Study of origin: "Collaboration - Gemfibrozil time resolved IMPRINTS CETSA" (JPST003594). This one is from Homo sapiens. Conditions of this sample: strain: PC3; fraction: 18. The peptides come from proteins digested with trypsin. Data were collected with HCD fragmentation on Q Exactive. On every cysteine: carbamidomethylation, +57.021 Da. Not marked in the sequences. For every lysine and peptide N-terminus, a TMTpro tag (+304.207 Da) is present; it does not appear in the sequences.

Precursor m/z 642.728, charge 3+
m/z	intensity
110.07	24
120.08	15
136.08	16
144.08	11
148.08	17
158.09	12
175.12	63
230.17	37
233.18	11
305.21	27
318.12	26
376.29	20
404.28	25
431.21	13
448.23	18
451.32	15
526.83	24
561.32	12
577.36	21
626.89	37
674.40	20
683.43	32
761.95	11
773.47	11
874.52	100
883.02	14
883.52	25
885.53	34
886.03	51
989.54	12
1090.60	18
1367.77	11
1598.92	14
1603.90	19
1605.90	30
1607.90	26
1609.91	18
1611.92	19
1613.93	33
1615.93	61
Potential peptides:
- VKTDTVLILCR | confident
Monoisotopic mass: 1925.1629 Da; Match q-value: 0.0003; Protein: Calcyclin-binding protein (CACYBP, Q9HB71)
Annotated peaks: y1 175.12, y3 448.23, y4 561.32, y5 674.40, y6 773.47, y7 874.52, y8 989.54, y9 1090.60, y10++ 761.95, b1 404.28, b4++ 526.83, b5++ 577.36, b6++ 626.89, b7++ 683.43, y1-NH3 158.09, y2-NH3 318.12, y3-NH3 431.21, a1 376.29, cleaved tag 305.21